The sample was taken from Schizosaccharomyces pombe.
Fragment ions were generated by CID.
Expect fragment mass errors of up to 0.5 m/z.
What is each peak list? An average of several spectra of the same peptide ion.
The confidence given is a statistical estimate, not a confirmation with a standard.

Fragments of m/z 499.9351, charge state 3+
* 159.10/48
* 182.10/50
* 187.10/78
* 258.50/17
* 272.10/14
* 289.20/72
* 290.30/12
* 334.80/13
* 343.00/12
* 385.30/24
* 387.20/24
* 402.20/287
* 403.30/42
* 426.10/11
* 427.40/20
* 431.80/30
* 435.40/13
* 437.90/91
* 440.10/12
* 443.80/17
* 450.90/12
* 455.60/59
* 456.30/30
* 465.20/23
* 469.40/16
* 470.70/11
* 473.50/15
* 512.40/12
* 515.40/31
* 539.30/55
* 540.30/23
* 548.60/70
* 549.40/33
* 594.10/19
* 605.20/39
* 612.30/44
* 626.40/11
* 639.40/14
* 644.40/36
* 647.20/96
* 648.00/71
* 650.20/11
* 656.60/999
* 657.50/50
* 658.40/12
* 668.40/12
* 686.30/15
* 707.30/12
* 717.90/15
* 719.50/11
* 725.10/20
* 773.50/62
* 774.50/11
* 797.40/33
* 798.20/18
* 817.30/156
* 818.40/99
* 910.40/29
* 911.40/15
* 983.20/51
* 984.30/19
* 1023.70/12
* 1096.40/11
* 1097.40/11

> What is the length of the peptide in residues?
It has 13 residues.

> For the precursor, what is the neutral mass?
The calculation (m/z − 1.00728) × 3 returns 1496.783 Da.

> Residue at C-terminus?
The residue is arginine (R).

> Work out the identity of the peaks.
a2 at 159.10, b2 at 187.10, y2 at 289.20, y3-NH3 at 385.30, y6 2+ at 387.20, y3 at 402.20, y3 13C at 403.30, y4 at 515.40, b6 at 612.30, y5 at 644.40, y11-H2O 2+ at 647.20, y11 2+ at 656.60, y6 at 773.50, y6 13C at 774.50

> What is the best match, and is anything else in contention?
SVPDNVIEELINR
ID confidence: 99%

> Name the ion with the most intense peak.
m/z 656.60 corresponds to y11 2+, i.e. the last 11 residues (PDNVIEELINR), charge 2+.

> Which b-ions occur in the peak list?
b2 and b6.

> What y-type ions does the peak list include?
y2, y3, y4, y5, y6 and y11.